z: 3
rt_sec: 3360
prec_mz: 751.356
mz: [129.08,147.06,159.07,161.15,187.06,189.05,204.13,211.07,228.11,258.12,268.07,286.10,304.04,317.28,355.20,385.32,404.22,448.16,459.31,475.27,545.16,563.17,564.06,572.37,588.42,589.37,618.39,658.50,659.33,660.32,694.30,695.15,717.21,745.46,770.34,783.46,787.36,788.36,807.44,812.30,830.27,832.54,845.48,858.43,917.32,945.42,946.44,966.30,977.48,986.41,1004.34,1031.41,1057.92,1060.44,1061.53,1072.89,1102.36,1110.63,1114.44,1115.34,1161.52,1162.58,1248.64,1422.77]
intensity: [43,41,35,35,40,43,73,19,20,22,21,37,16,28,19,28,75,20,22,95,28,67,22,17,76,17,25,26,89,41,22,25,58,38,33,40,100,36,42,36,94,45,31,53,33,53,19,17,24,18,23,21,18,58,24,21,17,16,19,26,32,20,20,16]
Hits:
- TSGSDDPGLSSSTDSAQALASLGK, very high, 99%
Calculated monoisotopic mass: 2251.0452 Da; Explained intensity: 74%; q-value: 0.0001; Protein's organism: Mus musculus; Residues the ladder does not order: T1-S2, G3-D5, P7-G8
Matched peaks: y1 147.06, y2 204.13, y3 317.28, y3²⁺ 159.07, y4 404.22, y5 475.27, y6 588.42, y7 659.33, y8 787.36, y9 858.43, y10 945.42, y11 1060.44, y12 1161.52, y13 1248.64, y15 1422.77, y18²⁺ 845.48, b2 189.05, b5 448.16, b6 563.17, b8 717.21, b9 830.27, b10 917.32, b10²⁺ 459.31, b11 1004.34, y1-H2O 129.08, y2-NH3 187.06, y12-H2O²⁺ 572.37, b3-H2O 228.11, b6-H2O 545.16, b9-H2O 812.30, b11-H2O 986.41, a2 161.15, precursor-H2O³⁺ 745.46, b6+i 564.06, y6+i 589.37, y7+i 660.32, y8+i 788.36, y10+i 946.44, y11+i 1061.53, y12+i 1162.58

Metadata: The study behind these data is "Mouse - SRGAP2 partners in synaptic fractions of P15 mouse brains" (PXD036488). In terms of species, the sample is from Mus musculus. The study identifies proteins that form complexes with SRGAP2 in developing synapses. For digestion, trypsin was used. These are HCD spectra acquired on Orbitrap Fusion. The fragment scans are low resolution (about ±0.5 m/z).